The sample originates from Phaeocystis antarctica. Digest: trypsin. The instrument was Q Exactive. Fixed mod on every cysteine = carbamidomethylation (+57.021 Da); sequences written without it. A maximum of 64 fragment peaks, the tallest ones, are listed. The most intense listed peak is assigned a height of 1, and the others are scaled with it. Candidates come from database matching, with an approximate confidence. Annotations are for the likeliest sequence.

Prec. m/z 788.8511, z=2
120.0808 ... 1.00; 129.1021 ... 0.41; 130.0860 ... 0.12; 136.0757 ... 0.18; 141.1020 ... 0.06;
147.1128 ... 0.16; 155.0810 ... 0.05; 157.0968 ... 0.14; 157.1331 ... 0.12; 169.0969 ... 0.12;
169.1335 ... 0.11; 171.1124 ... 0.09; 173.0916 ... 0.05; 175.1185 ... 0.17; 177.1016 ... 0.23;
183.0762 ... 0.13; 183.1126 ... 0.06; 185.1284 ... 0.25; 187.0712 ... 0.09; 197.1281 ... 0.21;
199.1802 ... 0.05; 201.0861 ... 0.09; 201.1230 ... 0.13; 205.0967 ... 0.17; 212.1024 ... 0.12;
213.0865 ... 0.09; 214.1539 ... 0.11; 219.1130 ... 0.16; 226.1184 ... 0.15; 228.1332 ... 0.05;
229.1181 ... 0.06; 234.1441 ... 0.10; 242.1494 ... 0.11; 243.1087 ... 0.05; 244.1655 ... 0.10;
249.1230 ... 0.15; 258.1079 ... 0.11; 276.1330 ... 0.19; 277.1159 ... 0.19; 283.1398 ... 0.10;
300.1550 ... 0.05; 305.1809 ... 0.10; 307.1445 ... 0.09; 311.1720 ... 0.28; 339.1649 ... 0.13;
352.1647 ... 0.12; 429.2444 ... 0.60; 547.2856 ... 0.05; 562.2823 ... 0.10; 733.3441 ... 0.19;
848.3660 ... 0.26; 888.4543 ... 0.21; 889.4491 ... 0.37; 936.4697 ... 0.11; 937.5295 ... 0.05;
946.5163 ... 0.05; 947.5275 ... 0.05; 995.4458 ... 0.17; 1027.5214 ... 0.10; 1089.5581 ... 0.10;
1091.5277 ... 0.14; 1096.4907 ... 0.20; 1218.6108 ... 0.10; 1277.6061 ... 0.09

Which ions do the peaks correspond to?
147.1128 y1+ +K, 234.1441 y2+ +S, 305.1809 y3+ +A, 547.2856 y5+ +NQ, 733.3441 y7+ +GE, 848.3660 y8+ +D, 995.4458 y9+ +F, 1096.4907 y10+ +T, 205.0967 b2+ +GF, 352.1647 b3+ +F, 129.1021 y1-H2O+, 130.0860 y1-NH3+, 177.1016 a2+, 120.0808 imm F

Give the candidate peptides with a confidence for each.
GFFETFDGENQASK [confident]

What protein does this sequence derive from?
Uncharacterized protein (PANT1444_LOCUS19602, A0A6T7TWZ9), residues 77 to 90.

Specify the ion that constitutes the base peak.
m/z 120.0808, ion imm F, the immonium ion of phenylalanine.

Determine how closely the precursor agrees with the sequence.
The calculated m/z comes out at 788.8494, for an error of +2.2 ppm.

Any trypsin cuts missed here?
Count: 0.